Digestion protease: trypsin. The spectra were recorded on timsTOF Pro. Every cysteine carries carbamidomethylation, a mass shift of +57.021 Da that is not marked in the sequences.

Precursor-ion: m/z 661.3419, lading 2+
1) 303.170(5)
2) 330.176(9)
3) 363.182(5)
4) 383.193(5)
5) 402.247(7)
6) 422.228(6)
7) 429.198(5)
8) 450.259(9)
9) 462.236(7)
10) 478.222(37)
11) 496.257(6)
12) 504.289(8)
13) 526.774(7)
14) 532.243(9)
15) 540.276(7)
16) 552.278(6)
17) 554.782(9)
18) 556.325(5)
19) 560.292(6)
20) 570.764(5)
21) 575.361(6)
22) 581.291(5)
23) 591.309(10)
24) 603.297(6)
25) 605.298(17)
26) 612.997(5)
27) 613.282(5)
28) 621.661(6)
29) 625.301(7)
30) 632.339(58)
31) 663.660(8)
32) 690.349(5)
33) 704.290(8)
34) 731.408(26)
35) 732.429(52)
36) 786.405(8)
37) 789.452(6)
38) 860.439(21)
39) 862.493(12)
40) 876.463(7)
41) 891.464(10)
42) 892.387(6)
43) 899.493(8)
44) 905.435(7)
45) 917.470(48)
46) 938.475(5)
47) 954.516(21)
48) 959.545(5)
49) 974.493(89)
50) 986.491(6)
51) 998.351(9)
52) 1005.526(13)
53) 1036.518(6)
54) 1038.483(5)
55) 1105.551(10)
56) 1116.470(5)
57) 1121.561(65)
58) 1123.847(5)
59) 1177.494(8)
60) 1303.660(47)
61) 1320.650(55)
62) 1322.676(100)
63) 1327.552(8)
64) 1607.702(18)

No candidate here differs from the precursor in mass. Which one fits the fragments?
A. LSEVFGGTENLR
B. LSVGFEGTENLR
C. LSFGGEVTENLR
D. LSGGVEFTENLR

Option C.

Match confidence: 99%
Peak assignments:
mz,ion
402.25,y3
462.24,b5
552.28,y10-18^2+
632.34,y5
690.35,b7
731.41,y6
917.47,y8
974.49,y9
1121.56,y10